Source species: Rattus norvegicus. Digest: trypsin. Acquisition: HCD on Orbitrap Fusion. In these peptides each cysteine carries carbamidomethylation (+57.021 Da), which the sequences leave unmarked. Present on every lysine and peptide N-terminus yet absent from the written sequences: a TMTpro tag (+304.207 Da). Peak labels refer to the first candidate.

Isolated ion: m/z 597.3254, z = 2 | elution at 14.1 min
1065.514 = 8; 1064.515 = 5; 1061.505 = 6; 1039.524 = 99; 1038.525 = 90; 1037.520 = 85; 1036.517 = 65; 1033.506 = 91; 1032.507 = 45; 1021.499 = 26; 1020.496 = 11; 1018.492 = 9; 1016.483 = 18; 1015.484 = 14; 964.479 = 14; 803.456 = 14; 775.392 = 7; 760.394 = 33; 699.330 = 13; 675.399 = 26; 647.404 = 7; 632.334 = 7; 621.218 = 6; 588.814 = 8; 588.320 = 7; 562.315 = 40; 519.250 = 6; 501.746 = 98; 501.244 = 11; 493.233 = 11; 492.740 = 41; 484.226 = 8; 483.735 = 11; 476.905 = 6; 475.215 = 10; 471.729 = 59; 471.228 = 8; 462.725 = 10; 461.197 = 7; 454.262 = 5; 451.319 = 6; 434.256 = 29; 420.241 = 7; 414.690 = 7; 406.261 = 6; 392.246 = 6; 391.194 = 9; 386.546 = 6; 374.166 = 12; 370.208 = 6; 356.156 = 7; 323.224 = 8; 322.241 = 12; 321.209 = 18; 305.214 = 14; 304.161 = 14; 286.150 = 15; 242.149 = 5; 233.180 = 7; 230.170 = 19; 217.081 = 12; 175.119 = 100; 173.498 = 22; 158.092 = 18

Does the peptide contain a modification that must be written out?
No modifications to list.

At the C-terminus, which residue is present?
Arginine (R)

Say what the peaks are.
{"175.119": "y1", "562.315": "b2", "760.394": "y6", "434.256": "b1", "675.399": "b3", "158.092": "y1-NH3", "286.150": "y2-H2O", "803.456": "b4", "305.214": "whole tag", "304.161": "y2", "374.166": "y3-NH3", "501.244": "y4-H2O", "391.194": "y3", "588.814": "precursor-NH3²⁺", "588.320": "precursor-H2O²⁺", "632.334": "y5", "647.404": "a3", "370.208": "QLQ internal", "519.250": "y4", "406.261": "a1"}

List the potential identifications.
EQLQSER, probability 0.99

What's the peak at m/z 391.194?
m/z 391.194 is identified as y3, representing the last 3 residues (SER), charge 1+.